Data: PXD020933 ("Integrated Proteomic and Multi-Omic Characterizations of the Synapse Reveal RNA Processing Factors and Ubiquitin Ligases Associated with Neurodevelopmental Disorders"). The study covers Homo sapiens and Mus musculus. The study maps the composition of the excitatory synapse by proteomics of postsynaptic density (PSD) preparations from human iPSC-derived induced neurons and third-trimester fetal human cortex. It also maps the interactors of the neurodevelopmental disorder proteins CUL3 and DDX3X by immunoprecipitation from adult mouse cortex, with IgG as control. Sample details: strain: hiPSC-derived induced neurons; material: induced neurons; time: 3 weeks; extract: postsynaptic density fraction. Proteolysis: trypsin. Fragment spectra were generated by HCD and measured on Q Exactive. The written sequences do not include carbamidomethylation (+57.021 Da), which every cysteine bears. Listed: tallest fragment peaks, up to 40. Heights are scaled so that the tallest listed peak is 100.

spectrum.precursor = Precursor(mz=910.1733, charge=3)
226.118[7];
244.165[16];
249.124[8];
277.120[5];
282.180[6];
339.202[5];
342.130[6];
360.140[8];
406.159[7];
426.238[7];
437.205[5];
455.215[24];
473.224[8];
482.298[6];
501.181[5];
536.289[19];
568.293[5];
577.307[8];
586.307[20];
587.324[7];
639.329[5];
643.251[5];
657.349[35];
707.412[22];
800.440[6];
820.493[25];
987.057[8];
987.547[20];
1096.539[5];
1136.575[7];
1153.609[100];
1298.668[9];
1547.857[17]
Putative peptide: [Acetyl]-ETSLLAVPGALSPLAIPNAAAAAAAAAAGR [low]
Measured neutral mass: 2727.498 Da
What each peak is: 1153.609: y14, 657.349: b6, 455.215: b4-H2O, 586.307: b5, 1547.857: y18, 577.307: y14^2+, 987.057: y23^2+, 360.140: b3, 473.224: b4, 226.118: internal PGA, 587.324: y7, 426.238: internal PGALS, 1136.575: y14-NH3, 282.180: internal PLA, 800.440: y10, 342.130: b3-H2O, 339.202: internal PGAL, 568.293: b5-H2O, 639.329: b6-H2O